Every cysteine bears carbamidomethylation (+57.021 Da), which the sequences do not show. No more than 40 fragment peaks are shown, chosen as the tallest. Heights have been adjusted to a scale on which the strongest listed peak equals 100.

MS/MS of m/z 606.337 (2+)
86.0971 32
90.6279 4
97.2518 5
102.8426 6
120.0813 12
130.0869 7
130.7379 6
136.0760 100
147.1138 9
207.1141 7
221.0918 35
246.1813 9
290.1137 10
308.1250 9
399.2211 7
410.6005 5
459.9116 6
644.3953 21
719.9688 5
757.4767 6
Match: YGSFIVDALVK - 99%
Intensity explained: 85% | Bond coverage: 6 of 10 | Observed mass: 1210.659 Da | Order not fixed by the main ion series: Y1-G2, V6-L9
Assignments: 86.0971 L/I immonium; 120.0813 F immonium; 130.0869 y1-NH3; 136.0760 Y immonium; 147.1138 y1; 221.0918 b2; 246.1813 y2; 290.1137 b3-H2O; 308.1250 b3; 399.2211 internal IVDA; 644.3953 y6; 757.4767 y7

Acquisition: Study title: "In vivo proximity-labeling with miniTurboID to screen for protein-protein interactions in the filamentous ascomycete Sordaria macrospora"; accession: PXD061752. The sample was sourced from Sordaria macrospora. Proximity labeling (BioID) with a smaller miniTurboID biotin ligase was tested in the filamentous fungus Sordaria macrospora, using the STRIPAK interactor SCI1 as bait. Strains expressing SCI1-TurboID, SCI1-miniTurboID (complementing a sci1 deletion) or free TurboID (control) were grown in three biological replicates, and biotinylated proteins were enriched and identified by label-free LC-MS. Experimental condition: material: mycelium, biotin affinity-enriched proteins; medium: Biomalt maize medium. Cleavage enzyme: trypsin. Spectra from Q Exactive HF. These are deconvoluted peaks, so an ion of higher charge, the precursor included, can appear at its 1+ m/z.